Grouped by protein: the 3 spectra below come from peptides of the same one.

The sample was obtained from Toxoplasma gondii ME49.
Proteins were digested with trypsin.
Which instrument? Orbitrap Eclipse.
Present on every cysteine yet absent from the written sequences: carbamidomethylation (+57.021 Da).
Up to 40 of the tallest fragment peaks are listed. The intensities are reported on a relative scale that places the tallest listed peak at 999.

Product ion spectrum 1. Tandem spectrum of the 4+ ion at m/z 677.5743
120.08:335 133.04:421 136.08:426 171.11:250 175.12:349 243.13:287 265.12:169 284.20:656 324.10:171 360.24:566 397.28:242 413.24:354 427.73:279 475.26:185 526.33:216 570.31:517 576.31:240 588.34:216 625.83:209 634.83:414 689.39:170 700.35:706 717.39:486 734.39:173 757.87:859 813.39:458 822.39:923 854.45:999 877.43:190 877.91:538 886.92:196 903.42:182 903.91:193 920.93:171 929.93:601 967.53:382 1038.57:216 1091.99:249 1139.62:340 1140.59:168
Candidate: IGIIEYCSQEDMETALHELDGKR (high, 99%)
Fragment assignments:
120.08 335 ?
133.04 421 imm C(cam)
136.08 426 imm Y
171.11 250 b(2)+
175.12 349 y(1)+
243.13 287 int(IE)
265.12 169 ?
284.20 656 b(3)+
324.10 171 int(YC)
360.24 566 y(3)+
397.28 242 b(4)+
413.24 354 int(GIIE)
427.73 279 y(7)++
475.26 185 y(4)+
526.33 216 b(5)+
570.31 517 y(10)++
576.31 240 ?
588.34 216 y(5)+
625.83 209 y(11)-H2O++
634.83 414 y(11)++
689.39 170 b(6)+
700.35 706 y(12)++
717.39 486 y(6)+
734.39 173 ?
757.87 859 y(13)++
813.39 458 y(14)-H2O++
822.39 923 y(14)++
854.45 999 y(7)+
877.43 190 ?
877.91 538 y(15)-NH3++
886.92 196 ?
903.42 182 ?
903.91 193 ?
920.93 171 y(16)-H2O++
929.93 601 y(16)++
967.53 382 y(8)+
1038.57 216 y(9)+
1091.99 249 ?
1139.62 340 y(10)+
1140.59 168 ?

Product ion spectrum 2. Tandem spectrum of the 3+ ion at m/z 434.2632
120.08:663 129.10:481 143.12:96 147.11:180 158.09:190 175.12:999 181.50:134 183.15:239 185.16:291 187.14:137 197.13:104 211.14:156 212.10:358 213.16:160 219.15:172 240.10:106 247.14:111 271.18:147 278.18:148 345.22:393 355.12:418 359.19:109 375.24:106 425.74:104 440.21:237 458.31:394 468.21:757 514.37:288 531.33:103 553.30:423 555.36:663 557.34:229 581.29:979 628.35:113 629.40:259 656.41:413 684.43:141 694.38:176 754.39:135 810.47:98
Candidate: KVFVGNTPLAVR (high, 99%)
Fragment assignments:
120.08 663 imm F
129.10 481 ?
143.12 96 ?
147.11 180 ?
158.09 190 y(1)-NH3+
175.12 999 y(1)+
181.50 134 ?
183.15 239 ?
185.16 291 ?
187.14 137 ?
197.13 104 ?
211.14 156 b(2)-NH3+
212.10 358 ?
213.16 160 ?
219.15 172 ?
240.10 106 ?
247.14 111 ?
271.18 147 ?
278.18 148 y(5)++
345.22 393 y(3)+
355.12 418 ?
359.19 109 ?
375.24 106 b(3)+
425.74 104 ?
440.21 237 ?
458.31 394 y(4)+
468.21 757 ?
514.37 288 ?
531.33 103 b(5)+
553.30 423 ?
555.36 663 y(5)+
557.34 229 ?
581.29 979 ?
628.35 113 b(6)-NH3+
629.40 259 ?
656.41 413 y(6)+
684.43 141 ?
694.38 176 ?
754.39 135 ?
810.47 98 ?

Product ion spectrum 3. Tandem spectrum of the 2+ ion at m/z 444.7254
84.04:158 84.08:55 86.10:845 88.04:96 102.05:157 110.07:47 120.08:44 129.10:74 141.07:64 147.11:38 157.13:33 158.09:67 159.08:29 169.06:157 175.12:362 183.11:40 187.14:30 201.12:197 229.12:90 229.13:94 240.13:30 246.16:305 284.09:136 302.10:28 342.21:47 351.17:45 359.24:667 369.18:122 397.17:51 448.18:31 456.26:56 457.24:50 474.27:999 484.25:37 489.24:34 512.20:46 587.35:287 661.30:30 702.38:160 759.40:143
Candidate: EGDLDLAR (high, 99%)
Fragment assignments:
84.04 158 imm E-H2O
84.08 55 ?
86.10 845 imm L/I
88.04 96 imm D
102.05 157 a(1)+
110.07 47 ?
120.08 44 ?
129.10 74 ?
141.07 64 ?
147.11 38 ?
157.13 33 ?
158.09 67 y(1)-NH3+
159.08 29 a(2)+
169.06 157 b(2)-H2O+
175.12 362 y(1)+
183.11 40 ?
187.14 30 ?
201.12 197 ?
229.12 90 y(4)-NH3++
229.13 94 y(2)-NH3+
240.13 30 ?
246.16 305 y(2)+
284.09 136 b(3)-H2O+
302.10 28 b(3)+
342.21 47 y(3)-NH3+
351.17 45 ?
359.24 667 y(3)+
369.18 122 ?
397.17 51 b(4)-H2O+
448.18 31 ?
456.26 56 y(4)-H2O+
457.24 50 y(4)-NH3+
474.27 999 y(4)+
484.25 37 ?
489.24 34 ?
512.20 46 b(5)-H2O+
587.35 287 y(5)+
661.30 30 ?
702.38 160 y(6)+
759.40 143 y(7)+

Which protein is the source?
RNA recognition motif-containing protein (TGME49_304760, S8GDK9).

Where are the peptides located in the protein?
KVFVGNTPLAVR (177-188), IGIIEYCSQEDMETALHELDGKR (361-383), EGDLDLAR (743-750).

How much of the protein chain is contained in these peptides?
Of the 1335 residues in the protein, the peptides cover 43, or 3%.